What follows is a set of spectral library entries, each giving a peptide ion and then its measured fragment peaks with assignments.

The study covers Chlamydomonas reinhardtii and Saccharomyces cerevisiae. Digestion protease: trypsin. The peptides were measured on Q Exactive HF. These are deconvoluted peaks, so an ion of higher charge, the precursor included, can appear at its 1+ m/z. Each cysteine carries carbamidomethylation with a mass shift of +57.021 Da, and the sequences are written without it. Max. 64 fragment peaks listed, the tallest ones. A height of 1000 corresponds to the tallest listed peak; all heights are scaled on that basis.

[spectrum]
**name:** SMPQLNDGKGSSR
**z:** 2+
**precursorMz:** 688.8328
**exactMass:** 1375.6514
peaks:
(102.06, 26)
(103.04, 74)
(110.07, 33)
(115.09, 60)
(129.05, 25)
(129.10, 175)
(130.09, 37)
(136.06, 31)
(136.08, 45)
(143.08, 170)
(147.11, 76)
(158.09, 21) <y1-NH3>
(173.13, 24)
(175.12, 188) <y1>
(178.05, 164)
(187.15, 35)
(191.09, 140) <a2>
(198.12, 47) <internal-PQ-CO>
(200.14, 33)
(201.12, 55)
(210.03, 54)
(219.08, 28) <b2>
(225.37, 39)
(226.12, 289) <internal-PQ>
(226.15, 26)
(229.12, 22)
(230.11, 45)
(242.15, 74) <internal-QL>
(244.17, 246)
(258.14, 37)
(288.20, 36)
(328.15, 63)
(339.20, 58) <internal-PQL>
(406.20, 63) <y4>
(427.22, 42)
(489.27, 27)
(505.24, 24)
(505.31, 26)
(505.80, 51)
(522.76, 33) <y10-NH3 2+>
(531.27, 35) <y10 2+>
(532.25, 34)
(562.28, 91)
(568.27, 54) <internal-PQLND>
(591.32, 165) <y6>
(592.27, 55)
(638.35, 45)
(645.33, 235) <y12 2+>
(671.31, 24) <b6>
(706.34, 39) <y7>
(732.33, 39)
(737.39, 87)
(796.32, 30)
(800.50, 25)
(803.36, 81) <y8-NH3>
(820.39, 217) <y8>
(836.47, 486)
(859.42, 40)
(879.48, 32)
(933.47, 269) <y9>
(972.58, 44)
(1061.52, 49) <y10>
(1140.56, 96) <y11-H2O>
(1158.59, 1000) <y11>
How sure: confident, 99%